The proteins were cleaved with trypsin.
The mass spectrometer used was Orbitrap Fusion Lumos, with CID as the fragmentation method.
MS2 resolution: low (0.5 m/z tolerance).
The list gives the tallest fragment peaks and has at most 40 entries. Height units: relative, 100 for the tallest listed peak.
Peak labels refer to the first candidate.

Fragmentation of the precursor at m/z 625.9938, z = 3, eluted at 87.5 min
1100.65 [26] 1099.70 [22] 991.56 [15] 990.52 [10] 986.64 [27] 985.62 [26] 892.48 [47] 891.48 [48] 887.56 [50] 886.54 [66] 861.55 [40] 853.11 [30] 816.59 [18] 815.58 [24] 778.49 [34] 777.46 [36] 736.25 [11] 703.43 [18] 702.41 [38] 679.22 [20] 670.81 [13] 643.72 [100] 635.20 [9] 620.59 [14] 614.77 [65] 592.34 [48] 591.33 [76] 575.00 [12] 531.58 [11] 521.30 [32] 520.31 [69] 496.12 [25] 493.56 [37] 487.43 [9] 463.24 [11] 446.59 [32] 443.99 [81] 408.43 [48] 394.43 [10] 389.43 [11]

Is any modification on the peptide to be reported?
Yes. Present: a TMT 6/10/11-plex tag on the N-terminus.

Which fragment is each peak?
463.24  y4
520.31  y5 +G
591.33  y6 +A
777.46  y7 +W
389.43  y7 2+
891.48  y8 +N
446.59  y8 2+
990.52  y9 +V
496.12  y9 2+
531.58  y10 2+ +A
702.41  b4
815.58  b5 +I
886.54  b6 +A
985.62  b7 +V
493.56  b7 2+
1099.70  b8 +N
643.72  b9 2+ +W
679.22  b10 2+ +A
736.25  b12 2+ +GG
521.30  y5 iso1
703.43  b4 iso1

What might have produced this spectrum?
[TMT6plex]-QQTDIAVNWAGGLHH (secure)

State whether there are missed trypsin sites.
It has none.

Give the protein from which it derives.
Histone deacetylase 1 (HDAC1, Q13547), residues 127 to 141.

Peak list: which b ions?
b4, b5, b6, b7, b8, b9, b10 and b12.

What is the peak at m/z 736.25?
At m/z 736.25: b12 2+, corresponding to the first 12 residues (QQTDIAVNWAGG), charge 2+.